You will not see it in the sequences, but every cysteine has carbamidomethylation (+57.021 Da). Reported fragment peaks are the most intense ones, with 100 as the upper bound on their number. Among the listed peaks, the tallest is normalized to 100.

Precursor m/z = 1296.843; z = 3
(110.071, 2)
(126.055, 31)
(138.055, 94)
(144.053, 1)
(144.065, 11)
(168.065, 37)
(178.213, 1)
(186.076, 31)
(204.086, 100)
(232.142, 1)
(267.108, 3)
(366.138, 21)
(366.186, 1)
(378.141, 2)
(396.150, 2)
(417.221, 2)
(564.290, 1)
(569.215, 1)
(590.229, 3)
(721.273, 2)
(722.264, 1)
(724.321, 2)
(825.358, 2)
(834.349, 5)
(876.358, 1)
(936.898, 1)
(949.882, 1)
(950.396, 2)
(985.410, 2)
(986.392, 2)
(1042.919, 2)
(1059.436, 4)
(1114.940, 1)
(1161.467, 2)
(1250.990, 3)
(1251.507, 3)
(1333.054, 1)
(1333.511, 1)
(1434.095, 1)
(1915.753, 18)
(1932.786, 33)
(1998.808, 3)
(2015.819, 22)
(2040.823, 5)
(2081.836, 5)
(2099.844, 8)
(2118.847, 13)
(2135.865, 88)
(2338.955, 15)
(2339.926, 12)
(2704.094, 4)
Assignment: HEEGHMLNCTCFGQGR, glycosylated (about 1956 Da of glycan, composition uncertain), 90%
Peak labels: 232.142 -> y_2 +GR, 417.221 -> y_4 +GQ, 564.290 -> y_5 +F, 724.321 -> y_6 +C, 825.358 -> y_7 +T, 985.410 -> y_8 +C, 267.108 -> b_2 +HE, 396.150 -> b_3 +E, 590.229 -> b_5 +GH, 721.273 -> b_6 +M, 834.349 -> b_7 +L, 378.141 -> b_3-H2O, 138.055 -> HexNAc fragment oxonium, 144.065 -> HexNAc fragment oxonium, 168.065 -> HexNAc-2H2O oxonium, 186.076 -> HexNAc-H2O oxonium, 204.086 -> HexNAc oxonium, 366.138 -> HexHexNAc oxonium, 1250.990 -> Y3^2, 1932.786 -> Y0, 2135.865 -> Y1, 2338.955 -> Y2, 110.071 -> immonium H

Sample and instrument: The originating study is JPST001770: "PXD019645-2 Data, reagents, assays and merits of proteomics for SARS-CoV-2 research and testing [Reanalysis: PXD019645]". Protease used: trypsin. Spectrometer: Orbitrap Fusion Lumos.